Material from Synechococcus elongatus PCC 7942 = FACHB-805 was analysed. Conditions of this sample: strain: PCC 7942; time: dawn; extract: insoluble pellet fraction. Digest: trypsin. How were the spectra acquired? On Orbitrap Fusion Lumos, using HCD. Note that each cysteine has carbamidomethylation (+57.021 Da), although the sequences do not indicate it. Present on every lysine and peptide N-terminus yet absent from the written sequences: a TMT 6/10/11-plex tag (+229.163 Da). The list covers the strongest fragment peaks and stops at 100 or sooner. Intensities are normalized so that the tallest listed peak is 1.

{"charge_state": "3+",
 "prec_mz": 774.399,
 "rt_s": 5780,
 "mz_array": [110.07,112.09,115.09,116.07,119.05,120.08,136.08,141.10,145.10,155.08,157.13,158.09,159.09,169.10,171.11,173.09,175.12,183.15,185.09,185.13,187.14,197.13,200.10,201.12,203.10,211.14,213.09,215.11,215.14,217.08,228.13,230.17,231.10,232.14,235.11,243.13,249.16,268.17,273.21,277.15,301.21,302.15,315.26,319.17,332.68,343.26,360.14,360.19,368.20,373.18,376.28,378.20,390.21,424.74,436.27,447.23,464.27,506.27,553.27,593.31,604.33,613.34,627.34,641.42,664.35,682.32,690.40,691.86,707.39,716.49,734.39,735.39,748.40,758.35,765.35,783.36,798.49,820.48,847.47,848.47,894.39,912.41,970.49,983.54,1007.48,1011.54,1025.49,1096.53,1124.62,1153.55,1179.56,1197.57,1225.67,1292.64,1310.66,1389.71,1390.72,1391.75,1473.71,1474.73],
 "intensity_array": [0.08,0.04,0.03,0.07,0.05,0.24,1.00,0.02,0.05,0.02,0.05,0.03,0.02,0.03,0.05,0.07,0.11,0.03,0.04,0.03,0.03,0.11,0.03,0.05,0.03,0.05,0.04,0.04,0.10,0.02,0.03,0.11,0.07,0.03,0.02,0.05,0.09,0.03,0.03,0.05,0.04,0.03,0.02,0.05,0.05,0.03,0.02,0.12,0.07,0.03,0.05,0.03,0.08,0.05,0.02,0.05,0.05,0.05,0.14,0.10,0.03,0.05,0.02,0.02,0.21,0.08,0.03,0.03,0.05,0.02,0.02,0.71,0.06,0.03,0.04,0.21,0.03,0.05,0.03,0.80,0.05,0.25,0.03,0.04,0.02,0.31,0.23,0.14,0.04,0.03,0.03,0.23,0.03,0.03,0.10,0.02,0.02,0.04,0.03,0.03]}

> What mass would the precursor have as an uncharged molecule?
2320.175 Da, found by subtracting 1.00728 from the m/z and multiplying the difference by 3.

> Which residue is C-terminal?
R (arginine).

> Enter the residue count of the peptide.
The peptide is 19 residues long.

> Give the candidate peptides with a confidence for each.
AYEAALYITALETEYASGR
Chance of being right: 99%

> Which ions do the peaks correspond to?
imm. R-NH3 112.09; imm. Y 136.08; int TA-CO 145.10; int TA-H2O 155.08; int AL-CO 157.13; y_1-NH3 158.09; int TA 173.09; y_1 175.12; int AL 185.13; int IT-CO 187.14; int IT-H2O 197.13; int ET-CO 203.10; int ET-H2O 213.09; y_2-NH3 215.11; int IT 215.14; whole tag 230.17; int ET 231.10; y_2 232.14; int YA 235.11; int LE 243.13; int LY-CO 249.16; a_1 273.21; int LY 277.15; b_1 301.21; y_3-NH3 302.15; y_3 319.17; int ETE 360.14; int YIT-H2O 360.19; y_4-NH3 373.18; int YIT 378.20; y_4 390.21; a_2 436.27; b_2 464.27; y_5 553.27; b_3 593.31; b_4 664.35; y_6 682.32; a_5 707.39; b_5 735.39; y_7-H2O 765.35; y_7 783.36; a_6 820.48; b_6 848.47; y_8-H2O 894.39; y_8 912.41; a_7 983.54; y_9-H2O 1007.48; b_7 1011.54; y_9 1025.49; y_10 1096.53; b_8 1124.62; y_11-H2O 1179.56; y_11 1197.57; b_9 1225.67; y_12-H2O 1292.64; y_12 1310.66; y_13 1473.71; y_13 isotope 1474.73